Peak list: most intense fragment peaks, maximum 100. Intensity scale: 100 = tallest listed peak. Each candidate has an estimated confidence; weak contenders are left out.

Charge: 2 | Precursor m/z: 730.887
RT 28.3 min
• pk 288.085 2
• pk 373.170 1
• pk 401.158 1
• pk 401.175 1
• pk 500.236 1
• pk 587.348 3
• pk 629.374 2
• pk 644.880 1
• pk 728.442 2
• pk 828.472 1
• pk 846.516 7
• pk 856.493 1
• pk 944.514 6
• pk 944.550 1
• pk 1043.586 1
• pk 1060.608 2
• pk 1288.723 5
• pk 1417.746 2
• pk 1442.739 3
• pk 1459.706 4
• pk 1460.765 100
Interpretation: GDDIVDTVTLTRR [0.90]
Monoisotopic mass: 1459.7631 Da
Explained intensity: 90%
Backbone bonds with an ion: 5 of 12
Organism: Escherichia coli
Precursor neutral mass: 1459.759 Da
Fragment ions:
mz,ion
846.516,y(7)
1060.608,y(9)
587.348,y(10)++
1288.723,y(11)
288.085,b(3)
401.175,b(4)
500.236,b(5)
629.374,y(5)-NH3
728.442,y(6)-NH3
944.514,y(8)-NH3
1043.586,y(9)-NH3
373.170,a(4)
1460.765,parent

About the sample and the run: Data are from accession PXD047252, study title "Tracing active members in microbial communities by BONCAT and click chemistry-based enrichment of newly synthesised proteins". The study covers Saccharomyces cerevisiae and Escherichia coli str. K-12 substr. W3110. Sample details: extract: newly synthesised protein eluate (amino acid-blocked streptavidin beads). The peptides result from digestion with trypsin. The peptides were measured on Bruker Daltonics timsTOF series.